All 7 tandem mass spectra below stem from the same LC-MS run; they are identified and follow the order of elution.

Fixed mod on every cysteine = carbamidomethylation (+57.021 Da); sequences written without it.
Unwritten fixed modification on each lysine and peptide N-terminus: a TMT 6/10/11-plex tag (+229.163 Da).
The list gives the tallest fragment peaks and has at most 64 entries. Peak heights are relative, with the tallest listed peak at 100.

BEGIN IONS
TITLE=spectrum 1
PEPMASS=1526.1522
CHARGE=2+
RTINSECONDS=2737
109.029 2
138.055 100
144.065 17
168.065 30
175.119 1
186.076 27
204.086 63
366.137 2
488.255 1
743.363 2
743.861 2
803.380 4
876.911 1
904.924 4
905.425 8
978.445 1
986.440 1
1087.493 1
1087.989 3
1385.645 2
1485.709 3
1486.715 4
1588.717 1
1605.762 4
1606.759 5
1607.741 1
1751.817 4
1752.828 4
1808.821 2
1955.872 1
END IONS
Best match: EEQFN[Glycan:HexNAc5Hex3Fuc1]STYR with an M+1 precursor [fairly confident]
Fragment ions: oxonium HexNAc fragment = 138.055; oxonium HexNAc fragment = 144.065; oxonium HexNAc-2H2O = 168.065; y1 = 175.119; oxonium HexNAc-H2O = 186.076; oxonium HexNAc = 204.086; oxonium HexHexNAc = 366.137; b2 = 488.255; Y1++ = 803.380; Y2++ = 904.924; Y2++ isotope = 905.425; Y1 = 1605.762; Y1 isotope = 1606.759; Y1+Fuc = 1751.817; Y1+Fuc isotope = 1752.828; Y2 = 1808.821

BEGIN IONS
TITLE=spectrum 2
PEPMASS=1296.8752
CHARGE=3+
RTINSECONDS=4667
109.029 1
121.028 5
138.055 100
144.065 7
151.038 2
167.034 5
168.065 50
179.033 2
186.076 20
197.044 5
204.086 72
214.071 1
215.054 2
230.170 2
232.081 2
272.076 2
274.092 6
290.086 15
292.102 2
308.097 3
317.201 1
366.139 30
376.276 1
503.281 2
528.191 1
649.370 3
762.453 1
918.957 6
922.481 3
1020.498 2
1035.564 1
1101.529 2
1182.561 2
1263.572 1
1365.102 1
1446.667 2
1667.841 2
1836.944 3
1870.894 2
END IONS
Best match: SWPAVGNCSSAIR carrying about 2254 Da of N-glycan of unsettled composition, taking the precursor as the M+1 isotope peak [fairly confident]
Fragment ions: oxonium HexNAc fragment = 138.055; oxonium HexNAc fragment = 144.065; oxonium HexNAc-2H2O = 168.065; oxonium HexNAc-H2O = 186.076; oxonium HexNAc = 204.086; whole tag = 230.170; oxonium NeuGc-H2O = 290.086; oxonium NeuGc = 308.097; b1 = 317.201; oxonium HexHexNAc = 366.139; b2 = 503.281; oxonium Hex2HexNAc = 528.191; Y1++ = 918.957; Y2++ = 1020.498; b8 = 1101.529; Y4++ = 1182.561; Y5++ = 1263.572; Y1 = 1836.944

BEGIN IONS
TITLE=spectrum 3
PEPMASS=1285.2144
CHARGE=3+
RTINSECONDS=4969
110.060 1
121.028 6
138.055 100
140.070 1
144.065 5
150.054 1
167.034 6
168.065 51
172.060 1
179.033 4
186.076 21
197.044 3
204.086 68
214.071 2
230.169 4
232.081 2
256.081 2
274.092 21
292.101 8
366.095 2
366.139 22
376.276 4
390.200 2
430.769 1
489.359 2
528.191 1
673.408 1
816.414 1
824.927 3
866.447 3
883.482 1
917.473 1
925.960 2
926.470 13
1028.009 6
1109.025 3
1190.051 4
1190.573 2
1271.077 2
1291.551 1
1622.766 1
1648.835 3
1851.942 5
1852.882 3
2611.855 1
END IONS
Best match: CVYN[Glycan:HexNAc4Hex5NeuAc2]CSFIK [fairly confident]
Fragment ions: oxonium HexNAc fragment = 138.055; oxonium HexNAc fragment = 144.065; oxonium HexNAc-2H2O = 168.065; oxonium HexNAc-H2O = 186.076; oxonium HexNAc = 204.086; whole tag = 230.169; oxonium NeuAc-H2O = 274.092; oxonium NeuAc = 292.101; oxonium HexHexNAc = 366.139; y1 = 376.276; b1 = 390.200; y2 = 489.359; oxonium Hex2HexNAc = 528.191; Y0++ = 824.927; y5 = 883.482; Y1++ = 926.470; Y2++ = 1028.009; Y3++ = 1109.025; Y4++ = 1190.051; Y5++ = 1271.077; Y0 = 1648.835; Y1 = 1851.942

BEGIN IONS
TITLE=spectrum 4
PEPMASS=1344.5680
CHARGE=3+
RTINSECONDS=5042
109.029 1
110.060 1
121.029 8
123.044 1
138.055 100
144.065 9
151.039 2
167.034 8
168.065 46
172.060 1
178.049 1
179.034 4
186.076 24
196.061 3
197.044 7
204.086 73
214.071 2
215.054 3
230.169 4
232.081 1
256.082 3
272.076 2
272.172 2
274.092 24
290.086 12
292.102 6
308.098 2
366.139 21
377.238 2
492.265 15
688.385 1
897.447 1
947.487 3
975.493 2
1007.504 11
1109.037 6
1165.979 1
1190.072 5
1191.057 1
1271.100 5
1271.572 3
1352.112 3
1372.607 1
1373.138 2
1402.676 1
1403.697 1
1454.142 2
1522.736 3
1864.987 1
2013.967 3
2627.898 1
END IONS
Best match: FDPVTGEVN[Glycan:HexNAc4Hex5NeuAc1NeuGc1]STYPR [fairly confident]
Fragment ions: oxonium HexNAc fragment = 138.055; oxonium HexNAc fragment = 144.065; oxonium HexNAc-2H2O = 168.065; oxonium HexNAc-H2O = 186.076; oxonium HexNAc = 204.086; whole tag = 230.169; y2 = 272.172; oxonium NeuAc-H2O = 274.092; oxonium NeuGc-H2O = 290.086; oxonium NeuAc = 292.102; oxonium NeuGc = 308.098; oxonium HexHexNAc = 366.139; b1 = 377.238; b2 = 492.265; b4 = 688.385; b7 = 975.493; Y1++ = 1007.504; Y2++ = 1109.037; Y3++ = 1190.072; Y4++ = 1271.100; Y5++ = 1352.112; b12-NH3 = 1522.736

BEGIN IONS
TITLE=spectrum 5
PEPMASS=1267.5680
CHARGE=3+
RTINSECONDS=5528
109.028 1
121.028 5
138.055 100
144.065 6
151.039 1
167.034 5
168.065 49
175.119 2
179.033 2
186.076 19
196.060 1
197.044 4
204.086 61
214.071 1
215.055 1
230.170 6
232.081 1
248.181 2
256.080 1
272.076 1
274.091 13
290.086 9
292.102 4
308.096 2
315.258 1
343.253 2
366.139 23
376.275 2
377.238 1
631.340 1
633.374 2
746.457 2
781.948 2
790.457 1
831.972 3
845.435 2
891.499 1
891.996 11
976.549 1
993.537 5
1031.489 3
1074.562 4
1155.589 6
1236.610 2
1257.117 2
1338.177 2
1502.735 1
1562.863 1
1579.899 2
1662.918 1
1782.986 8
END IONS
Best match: FN[Glycan:HexNAc4Hex5NeuAc1NeuGc1]LTEIQEK [fairly confident]
Fragment ions: oxonium HexNAc fragment = 138.055; oxonium HexNAc fragment = 144.065; oxonium HexNAc-2H2O = 168.065; oxonium HexNAc-H2O = 186.076; oxonium HexNAc = 204.086; whole tag = 230.170; oxonium NeuAc-H2O = 274.091; oxonium NeuGc-H2O = 290.086; oxonium NeuAc = 292.102; oxonium NeuGc = 308.096; oxonium HexHexNAc = 366.139; y1 = 376.275; b1 = 377.238; y3 = 633.374; y4 = 746.457; Y0++ = 790.457; Y1++ = 891.996; y6 = 976.549; Y2++ = 993.537; Y3++ = 1074.562; Y4++ = 1155.589; Y5++ = 1236.610; Y0 = 1579.899; Y1 = 1782.986

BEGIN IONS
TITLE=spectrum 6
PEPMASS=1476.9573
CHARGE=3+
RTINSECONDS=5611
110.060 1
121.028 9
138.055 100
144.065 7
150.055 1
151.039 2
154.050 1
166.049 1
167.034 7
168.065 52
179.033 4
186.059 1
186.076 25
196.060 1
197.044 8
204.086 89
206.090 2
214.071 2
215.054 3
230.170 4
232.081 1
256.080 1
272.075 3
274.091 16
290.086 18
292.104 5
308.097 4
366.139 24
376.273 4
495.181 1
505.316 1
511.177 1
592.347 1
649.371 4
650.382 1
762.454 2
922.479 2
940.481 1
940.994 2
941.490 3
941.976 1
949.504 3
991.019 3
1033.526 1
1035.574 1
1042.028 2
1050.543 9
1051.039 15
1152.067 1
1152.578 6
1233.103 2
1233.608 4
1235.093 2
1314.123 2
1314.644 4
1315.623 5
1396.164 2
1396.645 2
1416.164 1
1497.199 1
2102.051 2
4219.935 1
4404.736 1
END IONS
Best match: NSSLCALCIGSEK with an N-glycan of about 2530 Da, composition not settled, taking the precursor as the M+2 isotope peak [fairly confident]
Fragment ions: oxonium HexNAc fragment = 138.055; oxonium HexNAc fragment = 144.065; oxonium HexNAc-2H2O = 168.065; oxonium HexNAc-H2O = 186.076; oxonium HexNAc = 204.086; whole tag = 230.170; oxonium NeuAc-H2O = 274.091; oxonium NeuAc = 292.104; oxonium HexHexNAc = 366.139; y1 = 376.273; y2 = 505.316; y3 = 592.347; y4 = 649.371; y5 = 762.454; y6 = 922.479; y7 = 1035.574; Y1++ = 1050.543; Y1++ isotope = 1051.039; Y2++ = 1152.067; Y3++ = 1233.103; Y3++ isotope = 1233.608; Y4++ = 1314.123

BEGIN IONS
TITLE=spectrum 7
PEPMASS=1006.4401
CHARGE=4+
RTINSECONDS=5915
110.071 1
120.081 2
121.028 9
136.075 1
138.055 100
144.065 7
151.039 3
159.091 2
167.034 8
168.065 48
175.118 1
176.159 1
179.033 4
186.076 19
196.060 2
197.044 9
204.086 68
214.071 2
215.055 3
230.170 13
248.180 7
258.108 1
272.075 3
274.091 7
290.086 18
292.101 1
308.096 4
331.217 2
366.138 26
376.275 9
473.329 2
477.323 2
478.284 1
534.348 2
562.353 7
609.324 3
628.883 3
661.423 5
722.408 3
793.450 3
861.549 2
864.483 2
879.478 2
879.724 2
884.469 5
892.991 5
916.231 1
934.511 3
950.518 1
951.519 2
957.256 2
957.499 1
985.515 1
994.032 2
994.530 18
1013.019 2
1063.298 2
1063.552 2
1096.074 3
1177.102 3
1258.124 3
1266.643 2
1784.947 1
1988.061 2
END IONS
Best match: TFMLAASWNGTK with an N-glycan of about 2238 Da, composition not settled [fairly confident]
Fragment ions: Imm-F = 120.081; oxonium HexNAc fragment = 138.055; oxonium HexNAc fragment = 144.065; Imm-W = 159.091; oxonium HexNAc-2H2O = 168.065; oxonium HexNAc-H2O = 186.076; oxonium HexNAc = 204.086; whole tag = 230.170; oxonium NeuAc-H2O = 274.091; oxonium NeuAc = 292.101; b1 = 331.217; oxonium HexHexNAc = 366.138; y1 = 376.275; y2 = 477.323; b2 = 478.284; y3 = 534.348; b3 = 609.324; b4 = 722.408; b5 = 793.450; b6 = 864.483; Y0++ = 892.991; b7 = 951.519; Y1++ = 994.530; Y2++ = 1096.074; Y3++ = 1177.102; Y4++ = 1258.124; Y1 = 1988.061

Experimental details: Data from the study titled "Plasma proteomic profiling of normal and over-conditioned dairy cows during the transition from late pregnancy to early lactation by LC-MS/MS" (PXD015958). The sample is from Bos taurus. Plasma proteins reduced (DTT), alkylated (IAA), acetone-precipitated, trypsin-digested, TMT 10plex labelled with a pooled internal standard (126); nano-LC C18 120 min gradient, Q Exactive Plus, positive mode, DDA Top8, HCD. The sample: strain: Holstein; material: blood plasma. Digestion was done with trypsin. Spectrometer: Q Exactive Plus.